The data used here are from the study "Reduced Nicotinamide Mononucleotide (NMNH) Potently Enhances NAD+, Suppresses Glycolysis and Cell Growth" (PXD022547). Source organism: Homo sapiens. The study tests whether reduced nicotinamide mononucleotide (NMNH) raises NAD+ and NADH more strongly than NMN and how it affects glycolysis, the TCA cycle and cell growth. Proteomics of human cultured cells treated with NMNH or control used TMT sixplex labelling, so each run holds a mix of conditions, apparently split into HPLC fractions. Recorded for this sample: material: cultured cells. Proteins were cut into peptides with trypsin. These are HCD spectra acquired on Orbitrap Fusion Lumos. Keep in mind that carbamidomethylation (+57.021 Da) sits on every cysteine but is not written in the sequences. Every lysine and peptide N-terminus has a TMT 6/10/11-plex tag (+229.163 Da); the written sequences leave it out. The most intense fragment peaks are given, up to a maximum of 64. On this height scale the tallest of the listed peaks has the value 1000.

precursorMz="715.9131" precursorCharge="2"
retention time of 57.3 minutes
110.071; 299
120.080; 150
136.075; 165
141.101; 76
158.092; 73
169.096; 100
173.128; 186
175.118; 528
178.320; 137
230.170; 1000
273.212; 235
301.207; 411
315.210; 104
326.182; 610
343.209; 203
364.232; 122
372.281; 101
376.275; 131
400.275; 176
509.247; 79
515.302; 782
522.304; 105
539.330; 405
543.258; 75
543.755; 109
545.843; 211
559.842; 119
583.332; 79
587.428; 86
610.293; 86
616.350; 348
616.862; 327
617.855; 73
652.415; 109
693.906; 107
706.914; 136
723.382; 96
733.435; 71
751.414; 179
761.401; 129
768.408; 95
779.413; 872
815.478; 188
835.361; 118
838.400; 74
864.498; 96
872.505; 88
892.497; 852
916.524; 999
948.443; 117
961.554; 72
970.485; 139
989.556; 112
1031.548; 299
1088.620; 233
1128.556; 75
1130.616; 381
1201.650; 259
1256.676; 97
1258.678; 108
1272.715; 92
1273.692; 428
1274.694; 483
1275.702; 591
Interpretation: AVDTYIPVPAR
Estimated confidence: 0.99
Theoretical neutral mass: 1429.8132 Da; Precursor mass error: -1.1 ppm; Matched intensity: 65%; Backbone bonds with an ion: 9 of 10; Species: Homo sapiens; Precursor neutral mass: 1429.812 Da
Interpreted peaks: 136.08 imm(Y) | 141.10 int(PA-CO) | 158.09 y1-NH3 | 169.10 int(PA) | 175.12 y1 | 230.17 cleaved tag | 273.21 a1 | 301.21 b1 | 326.18 y3-NH3 | 343.21 y3 | 372.28 a2 | 400.28 b2 | 515.30 b3 | 522.30 y5-NH3 | 539.33 y5 | 616.35 b4 | 652.42 y6 | 706.91 parent-H2O++ | 751.41 a5 | 761.40 b5-H2O | 779.41 b5 | 815.48 y7 | 864.50 a6 | 892.50 b6 | 916.52 y8 | 961.55 a7 | 989.56 b7 | 1031.55 y9 | 1088.62 b8 | 1130.62 y10